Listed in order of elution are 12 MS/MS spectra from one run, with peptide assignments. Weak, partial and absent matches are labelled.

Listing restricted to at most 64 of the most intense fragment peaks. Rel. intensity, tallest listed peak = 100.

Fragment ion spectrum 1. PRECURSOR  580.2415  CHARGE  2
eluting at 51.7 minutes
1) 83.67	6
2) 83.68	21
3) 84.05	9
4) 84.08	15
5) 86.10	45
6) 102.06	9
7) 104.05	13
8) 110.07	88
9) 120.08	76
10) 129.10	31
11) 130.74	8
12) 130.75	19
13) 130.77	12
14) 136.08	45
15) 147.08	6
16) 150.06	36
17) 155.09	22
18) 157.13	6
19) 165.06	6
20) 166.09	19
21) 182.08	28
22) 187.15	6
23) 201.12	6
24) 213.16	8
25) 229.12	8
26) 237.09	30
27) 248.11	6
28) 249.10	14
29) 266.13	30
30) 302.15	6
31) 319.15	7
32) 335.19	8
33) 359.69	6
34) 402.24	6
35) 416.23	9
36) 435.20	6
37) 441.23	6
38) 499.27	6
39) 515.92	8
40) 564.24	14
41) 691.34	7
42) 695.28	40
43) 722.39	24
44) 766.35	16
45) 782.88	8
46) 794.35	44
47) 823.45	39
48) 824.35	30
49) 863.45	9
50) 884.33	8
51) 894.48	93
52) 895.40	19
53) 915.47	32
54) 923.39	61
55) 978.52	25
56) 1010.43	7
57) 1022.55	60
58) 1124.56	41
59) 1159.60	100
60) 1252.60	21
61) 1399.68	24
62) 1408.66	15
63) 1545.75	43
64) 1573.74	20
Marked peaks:
150.06 y1 +M
237.09 y2 +S
435.20 b3 +RYD
564.24 b4 +E
695.28 b5 +M
794.35 b6 +V
923.39 b7 +E
1010.43 b8 +S
766.35 a6
895.40 a7
84.05 immonium E-H2O
102.06 immonium E
104.05 immonium M
136.08 immonium Y
ID: RYDEMVESM (95%)
Chemical formula: C47H74N12O18S2
Monoisotopic mass: 1158.4685 Da
Precursor mass error: -0.1 ppm
Intensity explained: 23%
Bond coverage: 6 of 8
Observed mass: 1158.468 Da
Apparently also in the isolation window: HQAPRQLFY (2+), giving y1 182.08, b2 266.13, y6 823.45, y7 894.48, b8 978.52, y8 1022.55

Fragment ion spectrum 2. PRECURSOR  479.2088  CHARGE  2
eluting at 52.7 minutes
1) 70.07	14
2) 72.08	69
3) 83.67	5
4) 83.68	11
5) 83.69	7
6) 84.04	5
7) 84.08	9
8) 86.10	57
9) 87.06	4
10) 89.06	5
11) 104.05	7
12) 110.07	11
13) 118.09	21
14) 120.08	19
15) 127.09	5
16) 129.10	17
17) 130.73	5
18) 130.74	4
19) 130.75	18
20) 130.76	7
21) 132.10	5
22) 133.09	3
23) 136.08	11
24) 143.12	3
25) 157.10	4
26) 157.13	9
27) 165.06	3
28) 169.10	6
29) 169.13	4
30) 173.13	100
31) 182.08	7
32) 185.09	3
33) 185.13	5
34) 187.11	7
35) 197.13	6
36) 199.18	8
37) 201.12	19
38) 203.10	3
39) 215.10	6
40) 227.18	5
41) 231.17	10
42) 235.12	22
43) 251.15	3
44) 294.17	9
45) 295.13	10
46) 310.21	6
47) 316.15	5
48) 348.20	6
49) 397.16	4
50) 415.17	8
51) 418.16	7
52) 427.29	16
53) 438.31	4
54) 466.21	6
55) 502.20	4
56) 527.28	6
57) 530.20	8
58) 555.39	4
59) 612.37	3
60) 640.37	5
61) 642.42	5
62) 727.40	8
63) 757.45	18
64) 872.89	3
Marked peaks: -
ID: unknown
Observed mass: 956.403 Da
Seems to contain ions of: SLDSKPVLV (2+), giving y1 118.09, b2 201.12, y2 231.17, b3 316.15, y4 427.29, y5 555.39, y6 642.42, b7 727.40, y7 757.45

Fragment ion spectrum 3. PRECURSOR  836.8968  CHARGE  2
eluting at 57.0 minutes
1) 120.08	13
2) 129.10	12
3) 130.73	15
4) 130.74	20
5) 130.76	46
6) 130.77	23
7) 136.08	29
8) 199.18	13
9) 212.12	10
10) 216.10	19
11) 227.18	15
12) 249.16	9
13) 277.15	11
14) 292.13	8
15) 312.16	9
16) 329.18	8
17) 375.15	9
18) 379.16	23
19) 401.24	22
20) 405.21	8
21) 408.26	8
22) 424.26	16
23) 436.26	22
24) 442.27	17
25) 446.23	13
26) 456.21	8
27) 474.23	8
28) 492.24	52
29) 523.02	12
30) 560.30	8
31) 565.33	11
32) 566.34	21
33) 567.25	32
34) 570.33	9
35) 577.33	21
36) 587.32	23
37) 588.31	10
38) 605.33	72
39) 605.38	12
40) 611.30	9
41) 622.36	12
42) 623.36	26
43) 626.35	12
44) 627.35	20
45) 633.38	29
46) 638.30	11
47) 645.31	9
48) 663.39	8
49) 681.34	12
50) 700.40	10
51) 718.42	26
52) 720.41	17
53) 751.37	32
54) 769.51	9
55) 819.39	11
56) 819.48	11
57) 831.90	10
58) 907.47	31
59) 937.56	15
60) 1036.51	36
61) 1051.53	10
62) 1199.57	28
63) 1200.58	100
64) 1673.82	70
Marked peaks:
567.25 y5
751.37 y7 +AI
907.47 y9 +GV
1036.51 y10 +E
1199.57 y11 +Y
375.15 b4
456.21 b5-H2O
136.08 immonium Y
ID: TTDGVYEGVAIGGDRY (90%)
Chemical formula: C72H109N19O27
Monoisotopic mass: 1671.7740 Da
Precursor mass error: +3.0 ppm
Intensity explained: 16%
Bond coverage: 6 of 15
Observed mass: 1671.779 Da

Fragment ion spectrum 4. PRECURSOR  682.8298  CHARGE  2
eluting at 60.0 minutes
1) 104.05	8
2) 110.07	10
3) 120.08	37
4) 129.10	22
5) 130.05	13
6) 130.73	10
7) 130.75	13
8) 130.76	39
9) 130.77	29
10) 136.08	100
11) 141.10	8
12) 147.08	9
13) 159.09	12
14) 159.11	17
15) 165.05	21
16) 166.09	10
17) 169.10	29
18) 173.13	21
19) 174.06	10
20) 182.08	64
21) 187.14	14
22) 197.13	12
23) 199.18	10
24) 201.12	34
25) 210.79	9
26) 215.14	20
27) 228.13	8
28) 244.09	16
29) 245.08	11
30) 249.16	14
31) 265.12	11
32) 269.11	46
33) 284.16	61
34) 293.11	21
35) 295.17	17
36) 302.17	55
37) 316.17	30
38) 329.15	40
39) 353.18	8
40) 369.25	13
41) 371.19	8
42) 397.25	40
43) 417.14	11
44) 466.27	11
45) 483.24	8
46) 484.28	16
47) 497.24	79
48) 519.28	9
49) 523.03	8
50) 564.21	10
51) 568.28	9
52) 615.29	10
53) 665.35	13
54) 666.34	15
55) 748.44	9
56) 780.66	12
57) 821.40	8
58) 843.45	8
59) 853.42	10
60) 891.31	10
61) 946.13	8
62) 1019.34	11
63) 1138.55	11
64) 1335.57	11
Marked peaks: -
ID: unassigned
Observed mass: 1363.645 Da

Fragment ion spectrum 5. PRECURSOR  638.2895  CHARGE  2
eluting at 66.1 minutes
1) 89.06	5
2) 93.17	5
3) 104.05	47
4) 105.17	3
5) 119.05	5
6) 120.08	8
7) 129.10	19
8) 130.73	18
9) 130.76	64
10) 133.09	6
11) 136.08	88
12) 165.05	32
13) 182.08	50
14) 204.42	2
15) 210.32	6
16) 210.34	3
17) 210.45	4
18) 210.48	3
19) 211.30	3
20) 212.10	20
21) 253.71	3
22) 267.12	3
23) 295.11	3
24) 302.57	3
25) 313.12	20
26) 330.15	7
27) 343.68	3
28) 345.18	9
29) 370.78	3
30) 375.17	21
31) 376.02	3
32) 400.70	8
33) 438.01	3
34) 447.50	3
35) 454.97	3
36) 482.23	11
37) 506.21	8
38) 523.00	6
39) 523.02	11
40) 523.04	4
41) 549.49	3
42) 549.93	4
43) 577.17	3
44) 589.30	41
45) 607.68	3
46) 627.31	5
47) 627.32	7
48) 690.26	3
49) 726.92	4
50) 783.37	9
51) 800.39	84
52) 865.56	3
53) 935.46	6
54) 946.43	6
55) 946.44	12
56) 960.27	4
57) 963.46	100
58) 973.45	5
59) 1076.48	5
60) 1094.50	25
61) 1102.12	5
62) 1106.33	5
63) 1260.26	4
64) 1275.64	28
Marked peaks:
182.08 y1 +Y
313.12 y2 +M
783.37 y6
946.44 y7 +Y
330.15 b3 +QSN
963.46 b8
482.23 b8(2+)
1094.50 b9 +M
295.11 y2-H2O
946.43 b8-NH3
1076.48 b9-H2O
935.46 a8
104.05 immonium M
136.08 immonium Y
ID: QSNYNEKVMY (65%) / something unlisted (35%)
Observed mass: 1274.564 Da

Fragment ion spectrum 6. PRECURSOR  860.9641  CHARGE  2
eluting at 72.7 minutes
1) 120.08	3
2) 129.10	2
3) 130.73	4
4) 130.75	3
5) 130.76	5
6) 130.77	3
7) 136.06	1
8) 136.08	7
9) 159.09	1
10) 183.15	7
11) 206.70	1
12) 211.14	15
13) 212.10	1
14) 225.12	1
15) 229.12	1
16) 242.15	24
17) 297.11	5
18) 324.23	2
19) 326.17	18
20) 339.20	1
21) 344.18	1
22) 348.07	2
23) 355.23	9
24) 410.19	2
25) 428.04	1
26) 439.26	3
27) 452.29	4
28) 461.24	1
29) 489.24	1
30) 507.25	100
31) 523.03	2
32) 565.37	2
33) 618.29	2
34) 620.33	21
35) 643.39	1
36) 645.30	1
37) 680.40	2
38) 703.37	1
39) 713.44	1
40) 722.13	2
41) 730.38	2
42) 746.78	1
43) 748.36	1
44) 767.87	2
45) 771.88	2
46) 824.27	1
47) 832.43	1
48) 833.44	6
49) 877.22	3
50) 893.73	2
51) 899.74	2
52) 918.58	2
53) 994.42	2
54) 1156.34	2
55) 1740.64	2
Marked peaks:
507.25 y5
620.33 y6 +L
242.15 b2 +QL
355.23 b3 +L
452.29 b4 +P
565.37 b5 +I
129.10 y1-H2O
489.24 y5-H2O
225.12 b2-NH3
183.15 internal-LP-CO
211.14 internal-LP
324.23 internal-LLP
136.08 immonium Y
ID: QLLPIYQTGSLTSDGK (70%) / something unlisted (30%)
Observed mass: 1719.914 Da

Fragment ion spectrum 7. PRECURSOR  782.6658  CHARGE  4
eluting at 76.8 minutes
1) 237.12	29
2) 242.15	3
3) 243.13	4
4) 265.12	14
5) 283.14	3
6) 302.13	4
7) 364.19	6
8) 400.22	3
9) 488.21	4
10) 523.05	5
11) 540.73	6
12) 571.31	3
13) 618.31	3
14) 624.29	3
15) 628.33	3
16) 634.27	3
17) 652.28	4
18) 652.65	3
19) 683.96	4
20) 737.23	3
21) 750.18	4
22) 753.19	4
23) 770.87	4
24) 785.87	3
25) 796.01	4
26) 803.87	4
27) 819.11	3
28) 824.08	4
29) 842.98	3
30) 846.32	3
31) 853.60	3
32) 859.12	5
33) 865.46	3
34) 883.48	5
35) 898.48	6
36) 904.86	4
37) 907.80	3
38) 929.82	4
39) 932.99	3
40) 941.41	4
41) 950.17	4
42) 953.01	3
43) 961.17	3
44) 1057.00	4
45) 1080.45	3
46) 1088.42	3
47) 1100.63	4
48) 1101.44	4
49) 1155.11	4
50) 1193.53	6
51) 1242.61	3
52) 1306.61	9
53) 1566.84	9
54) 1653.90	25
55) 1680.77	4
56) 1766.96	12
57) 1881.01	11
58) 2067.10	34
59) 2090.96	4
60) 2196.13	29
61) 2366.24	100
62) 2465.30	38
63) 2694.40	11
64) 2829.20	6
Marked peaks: -
ID: not identified
Observed mass: 3126.634 Da

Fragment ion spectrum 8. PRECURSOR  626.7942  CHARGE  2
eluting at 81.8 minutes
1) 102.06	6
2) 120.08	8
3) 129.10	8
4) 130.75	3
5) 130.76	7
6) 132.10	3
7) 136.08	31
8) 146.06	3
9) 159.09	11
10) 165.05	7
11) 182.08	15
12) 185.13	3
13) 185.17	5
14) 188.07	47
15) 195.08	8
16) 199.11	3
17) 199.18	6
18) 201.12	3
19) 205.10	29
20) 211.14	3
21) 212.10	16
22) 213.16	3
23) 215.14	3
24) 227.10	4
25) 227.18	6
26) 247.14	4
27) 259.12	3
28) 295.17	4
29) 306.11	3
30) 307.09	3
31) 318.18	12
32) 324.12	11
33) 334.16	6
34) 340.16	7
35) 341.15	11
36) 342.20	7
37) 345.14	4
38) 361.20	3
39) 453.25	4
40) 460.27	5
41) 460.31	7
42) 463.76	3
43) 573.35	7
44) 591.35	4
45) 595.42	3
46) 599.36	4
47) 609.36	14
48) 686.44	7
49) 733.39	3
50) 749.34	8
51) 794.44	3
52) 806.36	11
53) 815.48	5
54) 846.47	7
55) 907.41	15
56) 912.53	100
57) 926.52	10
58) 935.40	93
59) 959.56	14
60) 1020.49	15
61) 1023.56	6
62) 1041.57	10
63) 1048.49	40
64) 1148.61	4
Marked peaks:
205.10 y1 +W
318.18 y2 +L
749.34 b6
806.36 b7 +G
935.40 b8 +E
1048.49 b9 +L
907.41 a8
1020.49 a9
102.06 immonium E
120.08 immonium F
159.09 immonium W
ID: NAREFMGELW (85%) / something unlisted (15%)
Chemical formula: C56H81N15O16S
Monoisotopic mass: 1251.5706 Da
Precursor mass error: +2.6 ppm
Intensity explained: 34%
Bond coverage: 4 of 9
Observed mass: 1251.574 Da

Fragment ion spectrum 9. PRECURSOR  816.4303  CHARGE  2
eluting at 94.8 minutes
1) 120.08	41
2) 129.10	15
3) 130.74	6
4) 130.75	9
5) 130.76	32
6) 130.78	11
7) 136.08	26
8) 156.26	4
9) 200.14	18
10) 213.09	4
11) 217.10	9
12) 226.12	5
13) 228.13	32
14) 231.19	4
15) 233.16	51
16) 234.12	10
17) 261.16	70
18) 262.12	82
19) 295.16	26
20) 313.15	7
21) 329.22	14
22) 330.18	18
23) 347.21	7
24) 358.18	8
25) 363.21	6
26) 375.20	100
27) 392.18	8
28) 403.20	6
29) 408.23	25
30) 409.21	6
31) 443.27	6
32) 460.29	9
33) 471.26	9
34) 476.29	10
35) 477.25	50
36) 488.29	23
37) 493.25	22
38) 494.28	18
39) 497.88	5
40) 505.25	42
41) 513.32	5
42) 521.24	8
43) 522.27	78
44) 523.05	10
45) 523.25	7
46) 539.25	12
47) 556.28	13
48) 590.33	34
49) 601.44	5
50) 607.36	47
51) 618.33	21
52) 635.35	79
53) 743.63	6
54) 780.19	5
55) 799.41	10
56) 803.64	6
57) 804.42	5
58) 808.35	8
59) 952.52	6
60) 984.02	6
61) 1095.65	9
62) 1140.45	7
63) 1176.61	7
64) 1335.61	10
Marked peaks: -
ID: unidentified
Observed mass: 1630.846 Da

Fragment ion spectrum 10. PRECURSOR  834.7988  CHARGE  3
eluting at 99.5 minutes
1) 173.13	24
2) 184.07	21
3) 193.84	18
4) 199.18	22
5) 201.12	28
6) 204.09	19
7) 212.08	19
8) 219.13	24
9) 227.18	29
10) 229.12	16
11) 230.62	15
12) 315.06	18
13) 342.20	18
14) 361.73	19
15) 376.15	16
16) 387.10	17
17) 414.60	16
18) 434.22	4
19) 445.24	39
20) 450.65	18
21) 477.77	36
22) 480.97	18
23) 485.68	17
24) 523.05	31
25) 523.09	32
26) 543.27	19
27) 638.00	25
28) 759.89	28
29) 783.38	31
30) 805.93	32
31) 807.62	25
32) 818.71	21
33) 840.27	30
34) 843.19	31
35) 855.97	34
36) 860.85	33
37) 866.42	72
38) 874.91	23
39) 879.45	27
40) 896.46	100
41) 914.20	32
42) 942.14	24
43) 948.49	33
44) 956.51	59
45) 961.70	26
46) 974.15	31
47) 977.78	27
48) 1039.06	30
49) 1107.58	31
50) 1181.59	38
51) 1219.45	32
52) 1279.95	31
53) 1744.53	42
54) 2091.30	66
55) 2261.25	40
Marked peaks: -
ID: unknown
Observed mass: 2501.375 Da

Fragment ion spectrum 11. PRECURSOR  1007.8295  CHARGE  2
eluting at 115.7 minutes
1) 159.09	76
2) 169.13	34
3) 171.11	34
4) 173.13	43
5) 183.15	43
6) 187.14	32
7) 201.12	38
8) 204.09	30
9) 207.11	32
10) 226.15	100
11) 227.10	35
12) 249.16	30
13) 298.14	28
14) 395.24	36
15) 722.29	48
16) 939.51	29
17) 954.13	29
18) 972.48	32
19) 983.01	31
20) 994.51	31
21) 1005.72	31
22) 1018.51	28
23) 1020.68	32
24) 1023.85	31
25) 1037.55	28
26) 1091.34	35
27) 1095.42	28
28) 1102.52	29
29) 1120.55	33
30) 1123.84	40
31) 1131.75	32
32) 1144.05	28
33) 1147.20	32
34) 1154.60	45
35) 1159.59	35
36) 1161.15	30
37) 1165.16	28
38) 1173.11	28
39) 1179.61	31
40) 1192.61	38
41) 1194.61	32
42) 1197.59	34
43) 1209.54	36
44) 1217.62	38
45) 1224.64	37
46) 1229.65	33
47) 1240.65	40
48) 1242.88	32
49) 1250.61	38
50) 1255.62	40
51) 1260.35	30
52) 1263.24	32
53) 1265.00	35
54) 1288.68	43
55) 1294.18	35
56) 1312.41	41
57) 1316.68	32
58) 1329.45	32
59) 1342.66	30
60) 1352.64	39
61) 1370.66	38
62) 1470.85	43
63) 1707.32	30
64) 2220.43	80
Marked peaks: -
ID: no confident match
Observed mass: 2013.644 Da

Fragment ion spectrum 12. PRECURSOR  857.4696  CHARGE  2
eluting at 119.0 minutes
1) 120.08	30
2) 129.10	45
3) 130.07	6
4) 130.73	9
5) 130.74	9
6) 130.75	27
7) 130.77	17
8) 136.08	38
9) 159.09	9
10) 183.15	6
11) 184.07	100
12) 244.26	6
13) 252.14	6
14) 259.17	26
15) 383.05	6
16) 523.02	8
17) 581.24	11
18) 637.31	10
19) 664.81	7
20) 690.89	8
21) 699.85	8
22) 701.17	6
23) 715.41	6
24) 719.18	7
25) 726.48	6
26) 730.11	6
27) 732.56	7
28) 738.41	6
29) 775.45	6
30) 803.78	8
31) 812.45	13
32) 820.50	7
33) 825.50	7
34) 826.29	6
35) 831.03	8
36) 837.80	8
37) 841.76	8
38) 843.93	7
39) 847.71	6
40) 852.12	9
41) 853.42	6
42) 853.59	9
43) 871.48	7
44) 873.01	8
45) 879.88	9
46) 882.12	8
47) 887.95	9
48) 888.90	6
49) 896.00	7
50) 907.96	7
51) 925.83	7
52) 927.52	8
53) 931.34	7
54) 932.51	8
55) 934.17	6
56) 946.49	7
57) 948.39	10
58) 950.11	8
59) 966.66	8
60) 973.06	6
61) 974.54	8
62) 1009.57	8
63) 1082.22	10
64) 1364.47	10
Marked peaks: -
ID: no reliable match
Observed mass: 1712.925 Da

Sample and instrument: The material is from Homo sapiens. The study profiles MHC class I-presented peptides of human induced pluripotent stem cells to find pluripotency-associated peptides that could serve as shared tumor-specific antigens. Three iPSC lines were analysed either untreated or after interferon gamma treatment to raise MHC-I levels, each in two technical injections. Proteolytic digestion was not part of the sample preparation. Spectra were acquired on Q Exactive HF.